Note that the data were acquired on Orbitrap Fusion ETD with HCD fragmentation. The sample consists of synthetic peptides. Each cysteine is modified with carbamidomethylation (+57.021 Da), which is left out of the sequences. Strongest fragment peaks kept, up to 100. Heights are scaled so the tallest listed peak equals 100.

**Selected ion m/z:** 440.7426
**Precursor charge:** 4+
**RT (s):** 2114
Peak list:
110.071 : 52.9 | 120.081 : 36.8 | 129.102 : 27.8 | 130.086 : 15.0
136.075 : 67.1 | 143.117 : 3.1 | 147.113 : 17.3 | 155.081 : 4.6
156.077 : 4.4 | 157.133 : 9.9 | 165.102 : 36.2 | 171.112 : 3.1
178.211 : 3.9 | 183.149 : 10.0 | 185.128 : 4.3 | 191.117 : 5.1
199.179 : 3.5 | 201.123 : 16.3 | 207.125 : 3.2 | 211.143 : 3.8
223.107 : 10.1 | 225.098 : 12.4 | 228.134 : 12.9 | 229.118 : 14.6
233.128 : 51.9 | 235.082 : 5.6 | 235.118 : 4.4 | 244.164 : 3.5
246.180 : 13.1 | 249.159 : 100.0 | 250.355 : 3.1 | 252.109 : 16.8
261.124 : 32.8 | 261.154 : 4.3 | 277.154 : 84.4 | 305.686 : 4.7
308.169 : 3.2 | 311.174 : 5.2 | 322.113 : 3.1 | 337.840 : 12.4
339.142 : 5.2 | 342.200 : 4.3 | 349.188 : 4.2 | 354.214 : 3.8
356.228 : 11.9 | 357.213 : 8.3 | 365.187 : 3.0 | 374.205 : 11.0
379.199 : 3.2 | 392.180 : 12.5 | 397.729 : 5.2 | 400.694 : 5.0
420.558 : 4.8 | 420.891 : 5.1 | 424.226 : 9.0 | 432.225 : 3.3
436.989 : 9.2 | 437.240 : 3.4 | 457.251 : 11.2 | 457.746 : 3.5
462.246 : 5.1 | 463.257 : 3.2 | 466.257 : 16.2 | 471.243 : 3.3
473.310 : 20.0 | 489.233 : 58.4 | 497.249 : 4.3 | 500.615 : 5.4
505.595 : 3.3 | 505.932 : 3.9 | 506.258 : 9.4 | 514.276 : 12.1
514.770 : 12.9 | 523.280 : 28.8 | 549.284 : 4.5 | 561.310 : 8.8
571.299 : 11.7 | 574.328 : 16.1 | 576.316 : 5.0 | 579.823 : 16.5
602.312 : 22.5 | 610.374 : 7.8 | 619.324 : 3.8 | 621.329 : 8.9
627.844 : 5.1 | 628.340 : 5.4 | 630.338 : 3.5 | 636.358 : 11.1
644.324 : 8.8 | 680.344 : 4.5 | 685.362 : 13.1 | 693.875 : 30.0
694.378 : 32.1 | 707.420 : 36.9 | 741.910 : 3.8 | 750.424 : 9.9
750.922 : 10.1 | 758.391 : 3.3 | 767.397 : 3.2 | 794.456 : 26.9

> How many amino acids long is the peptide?
Peptide length = 15 residues.

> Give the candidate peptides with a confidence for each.
1. PYLDLLNHSPHVQVK, 99%

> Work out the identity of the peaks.
imm H 110.071
y1-H2O 129.102
y1-NH3 130.086
imm Y 136.075
y1 147.113
internal LD-CO 201.123
internal PH-CO 207.125
internal HS 225.098
internal LN 228.134
internal LD 229.118
a2 233.128
internal PH 235.118
y2 246.180
internal YL-CO 249.159
internal NH 252.109
b2 261.124
internal YL 277.154
y5 2+ 305.686
y8 3+ 311.174
internal NHS 339.142
internal LDL 342.200
y9 3+ 349.188
y6 2+ 354.214
y3-H2O 356.228
y3-NH3 357.213
internal LNH 365.187
b3 374.205
internal YLD 392.180
y7 2+ 397.729
y8-H2O 2+ 457.251
y8-NH3 2+ 457.746
internal PHVQ 462.246
internal PHVQ M+1 463.257
y8 2+ 466.257
y4 473.310
b4 489.233
y13 3+ 500.615
b13 3+ 505.595
b13 3+ M+1 505.932
y9-H2O 2+ 514.276
y9-NH3 2+ 514.770
y9 2+ 523.280
internal PHVQV 561.310
y10-NH3 2+ 571.299
a5 574.328
y10 2+ 579.823
b5 602.312
y5 610.374
y11-NH3 2+ 627.844
y11-NH3 2+ M+1 628.340
y11 2+ 636.358
b11 2+ 644.324
y6 707.420
y13-NH3 2+ 741.910
y13 2+ 750.424
y13 2+ M+1 750.922
y7 794.456

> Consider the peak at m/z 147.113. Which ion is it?
The signal at m/z 147.113 is annotated y1: the last residue (K), charge 1+.

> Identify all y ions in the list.
y1, y2, y4, y5, y6, y7, y8, y9, y10, y11 and y13.

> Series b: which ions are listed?
b2, b3, b4, b5, b11 and b13.

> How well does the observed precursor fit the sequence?
Calculated m/z 440.7427 implies an error of -0.2 ppm.